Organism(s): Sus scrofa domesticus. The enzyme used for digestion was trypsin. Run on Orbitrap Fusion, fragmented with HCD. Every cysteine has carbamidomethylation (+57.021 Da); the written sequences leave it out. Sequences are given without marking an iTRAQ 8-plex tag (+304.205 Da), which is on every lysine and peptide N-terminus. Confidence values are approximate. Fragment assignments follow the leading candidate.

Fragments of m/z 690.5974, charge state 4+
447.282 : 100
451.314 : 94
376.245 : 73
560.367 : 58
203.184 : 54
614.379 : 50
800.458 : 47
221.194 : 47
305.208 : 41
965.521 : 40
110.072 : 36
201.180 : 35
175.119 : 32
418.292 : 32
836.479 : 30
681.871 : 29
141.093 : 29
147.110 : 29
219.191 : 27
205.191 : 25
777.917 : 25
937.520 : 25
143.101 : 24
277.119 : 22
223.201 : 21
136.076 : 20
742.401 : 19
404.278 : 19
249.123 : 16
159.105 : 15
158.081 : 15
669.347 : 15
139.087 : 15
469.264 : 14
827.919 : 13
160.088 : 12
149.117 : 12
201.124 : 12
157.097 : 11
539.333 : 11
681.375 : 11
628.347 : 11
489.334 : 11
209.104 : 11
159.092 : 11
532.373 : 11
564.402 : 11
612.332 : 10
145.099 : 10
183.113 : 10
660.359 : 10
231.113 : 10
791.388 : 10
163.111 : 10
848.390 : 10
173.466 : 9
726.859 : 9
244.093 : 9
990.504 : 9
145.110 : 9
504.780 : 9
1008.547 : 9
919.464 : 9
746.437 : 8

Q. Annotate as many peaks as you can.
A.
y1 +K	451.314
y2 +Y	614.379
y3 +W	800.458
y4 +H	937.520
y4(2+)	469.264
y5 +A	1008.547
y5(2+)	504.780
y8(2+) +DVD	669.347
y9(2+) +D	726.859
y10(2+) +E	791.388
y11(2+) +N	848.390
b1 +A	376.245
b2 +A	447.282
b3 +I	560.367
b5 +EF	836.479
b6 +E	965.521
a3	532.373
AH internal	209.104
NE internal	244.093
EF-CO internal	249.123
EF internal	277.119
immonium H	110.072
immonium Y	136.076
immonium W	159.092

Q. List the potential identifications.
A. AAIEFEVNEDDVDAHWYK (prob. 99%)

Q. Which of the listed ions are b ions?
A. b1, b2, b3, b5 and b6.